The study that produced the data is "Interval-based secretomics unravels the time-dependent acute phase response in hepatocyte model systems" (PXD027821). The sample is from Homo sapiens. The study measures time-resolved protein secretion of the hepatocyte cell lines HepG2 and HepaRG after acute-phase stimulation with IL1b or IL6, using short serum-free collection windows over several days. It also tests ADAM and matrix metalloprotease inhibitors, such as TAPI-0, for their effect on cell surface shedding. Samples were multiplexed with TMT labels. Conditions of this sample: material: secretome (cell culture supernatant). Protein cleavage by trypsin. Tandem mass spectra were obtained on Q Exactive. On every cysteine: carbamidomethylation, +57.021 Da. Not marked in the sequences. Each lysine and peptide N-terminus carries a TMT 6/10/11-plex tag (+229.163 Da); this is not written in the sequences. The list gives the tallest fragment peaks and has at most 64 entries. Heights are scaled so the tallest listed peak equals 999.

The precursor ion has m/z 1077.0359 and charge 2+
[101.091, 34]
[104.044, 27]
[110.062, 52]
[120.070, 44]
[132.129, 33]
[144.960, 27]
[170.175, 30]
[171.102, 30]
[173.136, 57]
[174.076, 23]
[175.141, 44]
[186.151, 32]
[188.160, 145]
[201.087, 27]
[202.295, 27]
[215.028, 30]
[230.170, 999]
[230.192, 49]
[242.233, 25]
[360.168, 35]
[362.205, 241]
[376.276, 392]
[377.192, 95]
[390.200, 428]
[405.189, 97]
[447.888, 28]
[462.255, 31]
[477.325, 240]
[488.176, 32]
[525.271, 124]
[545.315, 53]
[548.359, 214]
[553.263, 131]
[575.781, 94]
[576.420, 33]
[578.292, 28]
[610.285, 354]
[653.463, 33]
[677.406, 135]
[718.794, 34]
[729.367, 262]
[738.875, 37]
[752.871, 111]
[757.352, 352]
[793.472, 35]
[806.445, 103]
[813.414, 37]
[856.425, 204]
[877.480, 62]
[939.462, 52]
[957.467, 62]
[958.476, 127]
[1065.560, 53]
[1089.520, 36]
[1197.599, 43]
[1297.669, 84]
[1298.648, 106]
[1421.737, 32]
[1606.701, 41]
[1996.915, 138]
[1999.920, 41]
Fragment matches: 376.276 y1 +K, 477.325 y2 +T, 548.359 y3 +A, 677.406 y4 +E, 806.445 y5 +E, 877.480 y6 +A, 1065.560 y8 +ST, 390.200 b1 +C, 553.263 b2 +Y, 610.285 b3 +G, 757.352 b4 +F, 856.425 b5 +V, 957.467 b6 +T, 939.462 b6-H2O, 362.205 a1, 525.271 a2, 201.087 internal-AE, 230.170 whole tag
ID: CYGFVTMSTAEEATK
Reliability: high
Formula: C88[13C]8H151N19[15N]2O30S2
Calculated monoisotopic mass: 2152.0586 Da
Mass error: -0.6 ppm
Share of listed intensity explained: 63%
From protein: Scaffold attachment factor B1 (SAFB, Q15424)
Order not fixed by the main ion series: S8-T9